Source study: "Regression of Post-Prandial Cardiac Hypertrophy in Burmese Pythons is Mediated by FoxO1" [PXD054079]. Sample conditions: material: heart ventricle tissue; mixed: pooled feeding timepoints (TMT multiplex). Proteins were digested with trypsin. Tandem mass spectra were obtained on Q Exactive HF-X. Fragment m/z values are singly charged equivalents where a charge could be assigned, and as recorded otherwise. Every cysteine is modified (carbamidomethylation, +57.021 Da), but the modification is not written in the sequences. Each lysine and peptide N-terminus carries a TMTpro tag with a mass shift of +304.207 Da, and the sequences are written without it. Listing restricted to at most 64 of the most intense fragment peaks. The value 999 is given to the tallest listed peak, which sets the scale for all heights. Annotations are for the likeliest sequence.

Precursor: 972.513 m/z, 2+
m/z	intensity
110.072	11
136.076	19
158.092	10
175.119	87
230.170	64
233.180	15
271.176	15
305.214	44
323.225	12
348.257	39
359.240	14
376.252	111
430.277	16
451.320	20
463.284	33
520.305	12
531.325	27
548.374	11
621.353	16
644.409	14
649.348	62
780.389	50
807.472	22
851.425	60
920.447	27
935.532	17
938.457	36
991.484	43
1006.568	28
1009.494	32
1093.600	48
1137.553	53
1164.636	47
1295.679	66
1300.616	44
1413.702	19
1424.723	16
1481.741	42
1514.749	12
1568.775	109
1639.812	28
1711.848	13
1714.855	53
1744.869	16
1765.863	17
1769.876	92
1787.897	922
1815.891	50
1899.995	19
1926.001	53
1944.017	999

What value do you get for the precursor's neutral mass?
Mass (neutral) 1943.011 Da, computed as (m/z − 1.00728) × 2.

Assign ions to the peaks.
{"parent": 1944.017, "b1": 376.252, "y15": 1568.775, "y1": 175.119, "y12": 1295.679, "b4": 649.348, "b6": 851.425, "b9": 1137.553, "b5": 780.389, "y10": 1093.600, "y11": 1164.636, "b10": 1300.616, "intact tag": 305.214, "b8-18": 991.484, "y14": 1481.741, "a1": 348.257, "b7": 938.457, "b2": 463.284, "b8": 1009.494, "y9": 1006.568, "y5": 531.325, "b7-18": 920.447, "y7": 807.472, "b11": 1413.702, "imm Y": 136.076, "y8": 935.532, "y13": 1424.723, "y4": 430.277, "a4": 621.353, "y2-17": 271.176, "y6": 644.409, "y3": 359.240, "b3": 520.305, "b12": 1514.749, "y1-17": 158.092}

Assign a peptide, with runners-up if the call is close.
ASGEMASAQYITAALR
Assignment confidence: near certain, 99%

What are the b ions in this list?
b1, b2, b3, b4, b5, b6, b7, b8, b9, b10, b11 and b12.

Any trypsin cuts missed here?
Count: 0.

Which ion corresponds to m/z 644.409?
The signal at m/z 644.409 is annotated y6: the last 6 residues (ITAALR), charge 1+.